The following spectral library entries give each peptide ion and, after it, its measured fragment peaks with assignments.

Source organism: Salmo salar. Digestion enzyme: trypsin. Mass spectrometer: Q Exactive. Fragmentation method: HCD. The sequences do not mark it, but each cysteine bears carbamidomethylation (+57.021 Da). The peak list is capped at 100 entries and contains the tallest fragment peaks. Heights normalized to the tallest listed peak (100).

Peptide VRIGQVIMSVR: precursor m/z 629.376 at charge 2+
92.361 ... 28
101.072 ... 31 = immonium Q
102.056 ... 8
103.022 ... 29
104.054 ... 13 = immonium M
110.072 ... 25
112.087 ... 8 = immonium R-NH3
115.087 ... 10
116.071 ... 6
120.081 ... 45
129.102 ... 81
130.086 ... 8
130.097 ... 6
133.044 ... 7
134.993 ... 11
136.076 ... 45
142.097 ... 8
147.112 ... 9
158.092 ... 10 = y1-NH3
159.091 ... 8
159.113 ... 8 = int(SV-CO)
160.043 ... 10
169.223 ... 5
173.128 ... 10
175.119 ... 100 = y1
178.053 ... 48
182.394 ... 6
187.025 ... 9
187.107 ... 11 = int(SV)
205.035 ... 7
210.025 ... 48
237.007 ... 11
239.150 ... 77 = b2-NH3
246.158 ... 8
256.177 ... 22 = b2
262.058 ... 8
299.172 ... 6 = int(IGQ)
322.471 ... 6
344.196 ... 8 = y3-NH3
383.751 ... 7 = b7²⁺
398.056 ... 6
492.260 ... 6 = y4
554.346 ... 6 = b5
571.331 ... 11 = y10-NH3²⁺
620.371 ... 12 = precursor-H2O²⁺
620.867 ... 24 = precursor-NH3²⁺
625.415 ... 9 = a6
653.407 ... 23 = b6
704.413 ... 10 = y6
766.491 ... 27 = b7
832.467 ... 8 = y7
869.514 ... 8
889.488 ... 43 = y8
893.387 ... 9
898.530 ... 8
984.555 ... 21 = b9
1002.579 ... 59 = y9
1003.570 ... 8
1055.647 ... 22
1056.626 ... 7
1141.656 ... 8 = y10-NH3
ID confidence: 0.99

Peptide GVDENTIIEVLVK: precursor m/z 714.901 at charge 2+
100.506 ... 5
105.665 ... 5
110.072 ... 8
113.489 ... 6
120.081 ... 10
129.102 ... 100 = a2
130.086 ... 8 = y1-NH3
134.993 ... 14
136.076 ... 14
147.113 ... 8 = y1
153.004 ... 6
157.097 ... 26 = b2
162.405 ... 8
168.631 ... 6
195.014 ... 39
197.009 ... 8
201.122 ... 9
217.082 ... 7 = int(DE-CO)
245.076 ... 13 = int(DE)
246.180 ... 13 = y2
269.501 ... 7
272.124 ... 12 = b3
359.265 ... 8 = y3
440.211 ... 8
556.334 ... 7
587.372 ... 11 = y5
623.223 ... 6
700.465 ... 12 = y6
799.336 ... 8
925.623 ... 7
ID confidence: 0.99

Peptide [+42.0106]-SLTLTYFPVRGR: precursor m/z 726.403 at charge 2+
101.072 ... 10
102.056 ... 7 = a1
103.022 ... 10
110.072 ... 36
112.088 ... 11 = immonium R-NH3
120.081 ... 99 = immonium F
122.694 ... 6
129.102 ... 100
130.086 ... 7
132.082 ... 5
134.993 ... 13
136.075 ... 49 = immonium Y
141.102 ... 9
143.117 ... 8
155.081 ... 6
157.096 ... 10
159.092 ... 10
162.373 ... 6
162.391 ... 6
171.112 ... 6
175.119 ... 45 = y1
178.053 ... 83
183.149 ... 7
185.067 ... 8
187.144 ... 22
197.128 ... 12 = int(PV)
199.108 ... 6
201.122 ... 9
210.026 ... 41
215.139 ... 10 = a2
225.123 ... 47 = b2-H2O
232.140 ... 13 = y2
235.492 ... 6
240.135 ... 9
243.134 ... 27 = b2
245.131 ... 8
294.206 ... 29
298.175 ... 7
316.190 ... 7 = a3
326.170 ... 58 = b3-H2O
327.169 ... 7
344.181 ... 61 = b3
379.234 ... 44
409.690 ... 8
439.255 ... 24 = b4-H2O
447.750 ... 6 = y7²⁺
448.257 ... 8
484.679 ... 6
507.765 ... 6
540.305 ... 12 = b5-H2O
558.315 ... 8 = b5
567.333 ... 33 = y5-NH3
584.361 ... 24 = y5
605.342 ... 12 = y10²⁺
638.186 ... 7
704.388 ... 9
714.402 ... 13 = y6-NH3
717.391 ... 12 = precursor-H2O²⁺
717.900 ... 30 = precursor-NH3²⁺
731.433 ... 9 = y6
839.438 ... 8
877.449 ... 10
878.469 ... 10
894.502 ... 9 = y7
978.513 ... 30 = y8-NH3
995.539 ... 14 = y8
996.539 ... 24
1140.401 ... 9
ID confidence: 0.99

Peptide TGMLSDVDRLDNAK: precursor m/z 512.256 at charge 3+
110.072 ... 14
111.045 ... 28
112.087 ... 7 = immonium R-NH3
113.071 ... 36
115.087 ... 10
120.081 ... 33
124.800 ... 6
129.055 ... 25
129.102 ... 100 = y1-H2O
130.086 ... 58 = y1-NH3
131.082 ... 42 = a2
136.076 ... 39
143.119 ... 7
147.065 ... 13
147.113 ... 65 = y1
152.031 ... 6
155.117 ... 14
159.077 ... 53 = b2
159.091 ... 12
161.074 ... 15 = int(GM-CO)
162.381 ... 11
166.515 ... 7
169.100 ... 7
172.116 ... 9
175.120 ... 16
178.054 ... 14
189.069 ... 10 = int(GM)
197.455 ... 7
201.123 ... 13 = y2-NH3
203.121 ... 15
210.025 ... 10
217.137 ... 28
218.151 ... 14 = y2
239.648 ... 9
267.117 ... 9
290.117 ... 14 = b3
465.754 ... 16 = y8²⁺
566.783 ... 52 = y10²⁺
623.324 ... 49 = y11²⁺
688.846 ... 10 = y12²⁺
801.384 ... 15
958.455 ... 8
1028.493 ... 11 = y9-NH3
1045.517 ... 10 = y9
1046.535 ... 9
1132.554 ... 11 = y10
1133.559 ... 12 = y10 iso1
ID confidence: 0.99